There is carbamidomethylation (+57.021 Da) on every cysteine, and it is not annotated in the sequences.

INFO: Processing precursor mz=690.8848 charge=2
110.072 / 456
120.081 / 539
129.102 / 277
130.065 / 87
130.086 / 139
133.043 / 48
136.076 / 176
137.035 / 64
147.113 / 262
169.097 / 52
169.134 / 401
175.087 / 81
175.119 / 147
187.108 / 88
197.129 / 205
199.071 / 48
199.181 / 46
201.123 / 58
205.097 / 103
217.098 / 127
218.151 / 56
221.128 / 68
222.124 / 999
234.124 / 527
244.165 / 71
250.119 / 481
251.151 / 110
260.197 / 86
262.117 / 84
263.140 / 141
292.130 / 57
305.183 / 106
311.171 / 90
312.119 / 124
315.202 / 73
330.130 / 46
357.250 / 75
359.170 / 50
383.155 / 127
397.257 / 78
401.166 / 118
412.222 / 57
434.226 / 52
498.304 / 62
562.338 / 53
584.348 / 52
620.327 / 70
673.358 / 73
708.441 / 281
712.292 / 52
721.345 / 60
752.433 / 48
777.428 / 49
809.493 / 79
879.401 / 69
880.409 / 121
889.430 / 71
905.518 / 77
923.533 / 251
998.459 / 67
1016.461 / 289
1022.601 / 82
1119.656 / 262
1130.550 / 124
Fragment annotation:
y1: 147.113
y2: 260.197
y3: 397.257
y4: 498.304
y6: 708.441
y7: 809.493
y8: 923.533
y9: 1022.601
y10: 1119.656
b2: 262.117
b3: 359.170
y1-H2O: 129.102
y1-NH3: 130.086
y8-H2O: 905.518
a2: 234.124
int PVN: 311.171
int PVNT: 412.222
int PLTHI: 562.338
immonium H: 110.072
immonium F: 120.081
Interpretation: NFPVNTPLTHIK - firm
Mods: none
Calculated monoisotopic mass: 1379.7561 Da
Cleavages seen: 9 of 11
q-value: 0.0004
Observed mass: 1379.755 Da

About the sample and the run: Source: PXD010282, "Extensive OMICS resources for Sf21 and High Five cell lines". Organisms in this study: Spodoptera frugiperda and Trichoplusia ni. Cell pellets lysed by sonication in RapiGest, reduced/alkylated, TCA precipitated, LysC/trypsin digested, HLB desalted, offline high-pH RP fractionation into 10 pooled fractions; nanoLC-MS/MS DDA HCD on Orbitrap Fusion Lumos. The sample: strain: Sf21; material: cells; extract: tryptic peptides, high pH reversed-phase prefractionated; method: MaxQuant Andromeda peak list, HCD FTMS. Protease used: trypsin. The peak lists were processed by MaxQuant, which moves fragments of known charge to their 1+ m/z.